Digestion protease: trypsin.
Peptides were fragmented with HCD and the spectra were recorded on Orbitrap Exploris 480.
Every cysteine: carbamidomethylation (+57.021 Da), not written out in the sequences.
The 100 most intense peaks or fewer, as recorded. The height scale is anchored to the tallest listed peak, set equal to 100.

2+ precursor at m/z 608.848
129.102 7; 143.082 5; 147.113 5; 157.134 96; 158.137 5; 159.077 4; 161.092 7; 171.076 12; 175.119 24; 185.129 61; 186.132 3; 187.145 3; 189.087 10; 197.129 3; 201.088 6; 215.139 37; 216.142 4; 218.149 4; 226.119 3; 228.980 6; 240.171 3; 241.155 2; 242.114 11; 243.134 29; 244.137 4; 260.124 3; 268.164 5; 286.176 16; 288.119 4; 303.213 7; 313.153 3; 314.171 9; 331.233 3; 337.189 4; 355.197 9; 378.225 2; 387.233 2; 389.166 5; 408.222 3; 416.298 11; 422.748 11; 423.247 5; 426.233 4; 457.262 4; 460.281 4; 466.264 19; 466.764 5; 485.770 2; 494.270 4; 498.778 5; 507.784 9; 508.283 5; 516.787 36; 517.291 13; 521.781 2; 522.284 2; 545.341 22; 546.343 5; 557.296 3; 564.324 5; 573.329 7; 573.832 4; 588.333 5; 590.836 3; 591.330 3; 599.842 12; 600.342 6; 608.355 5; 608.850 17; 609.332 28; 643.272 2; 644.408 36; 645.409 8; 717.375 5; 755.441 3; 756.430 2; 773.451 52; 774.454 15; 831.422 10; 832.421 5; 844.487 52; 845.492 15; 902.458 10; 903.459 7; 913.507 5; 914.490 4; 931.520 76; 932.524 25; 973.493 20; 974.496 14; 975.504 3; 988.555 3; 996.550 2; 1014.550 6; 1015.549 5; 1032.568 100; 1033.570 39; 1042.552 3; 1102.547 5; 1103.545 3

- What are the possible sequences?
  ALTSAEVEIKR [firm]

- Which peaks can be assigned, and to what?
  157.134 a2; 158.137 a2 13C; 159.077 int(SA); 161.092 int(TS-CO); 171.076 int(TS-H2O); 175.119 y1; 185.129 b2; 186.132 b2 13C; 187.145 int(LT-CO); 189.087 int(TS); 197.129 int(LT-H2O); 201.088 int(AE); 215.139 int(LT); 216.142 int(LT) 13C; 242.114 int(TSA-H2O); 243.134 int(EI); 244.137 int(EI) 13C; 260.124 int(TSA); 268.164 b3-H2O; 286.176 b3; 288.119 int(SAE); 303.213 y2; 355.197 b4-H2O; 378.225 y6-H2O^2; 387.233 y6^2; 389.166 int(TSAE); 416.298 y3; 422.748 y7^2; 423.247 y7^2 13C; 426.233 b5-H2O; 457.262 y8-H2O^2; 466.264 y8^2; 466.764 y8^2 13C; 507.784 y9-H2O^2; 508.283 y9-H2O^2 13C; 516.787 y9^2; 517.291 y9^2 13C; 545.341 y4; 546.343 y4 13C; 564.324 y10-H2O^2; 573.329 y10^2; 573.832 y10^2 13C; 599.842 parent-H2O^2; 600.342 parent-H2O^2 13C; 608.850 parent^2; 644.408 y5; 645.409 y5 13C; 755.441 y6-H2O; 756.430 y6-NH3; 773.451 y6; 774.454 y6 13C; 844.487 y7; 845.492 y7 13C; 913.507 y8-H2O; 914.490 b9; 931.520 y8; 932.524 y8 13C; 1014.550 y9-H2O; 1015.549 y9-H2O 13C; 1032.568 y9; 1033.570 y9 13C